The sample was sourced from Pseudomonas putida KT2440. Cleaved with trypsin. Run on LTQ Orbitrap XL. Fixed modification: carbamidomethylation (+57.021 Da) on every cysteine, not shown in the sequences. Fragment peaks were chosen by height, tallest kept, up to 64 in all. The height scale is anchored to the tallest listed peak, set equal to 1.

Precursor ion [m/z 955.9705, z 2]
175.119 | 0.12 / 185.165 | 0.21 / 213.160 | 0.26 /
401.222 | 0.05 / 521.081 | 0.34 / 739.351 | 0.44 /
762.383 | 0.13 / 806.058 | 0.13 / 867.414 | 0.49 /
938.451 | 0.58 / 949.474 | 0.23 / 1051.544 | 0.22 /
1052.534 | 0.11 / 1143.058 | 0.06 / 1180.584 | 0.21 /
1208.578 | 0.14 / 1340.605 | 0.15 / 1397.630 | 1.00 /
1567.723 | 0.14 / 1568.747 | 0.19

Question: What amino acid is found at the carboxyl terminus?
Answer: Arginine, written R.

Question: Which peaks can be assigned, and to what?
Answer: [(1397.630, "y12"), (938.451, "y8"), (867.414, "y7"), (739.351, "y6"), (213.160, "b2"), (1051.544, "y9"), (1180.584, "y10"), (185.165, "a2"), (1340.605, "y11"), (1567.723, "y14"), (175.119, "y1"), (401.222, "b4")]

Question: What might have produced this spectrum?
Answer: VLMGLGCELAQGYCIAR
Reliability: almost certain
Lower-ranked matches: -

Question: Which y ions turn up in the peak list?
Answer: y1, y6, y7, y8, y9, y10, y11, y12 and y14.

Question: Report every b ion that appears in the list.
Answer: b2 and b4.

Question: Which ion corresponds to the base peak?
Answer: m/z 1397.630 corresponds to y12, i.e. the last 12 residues (GCELAQGYCIAR), charge 1+.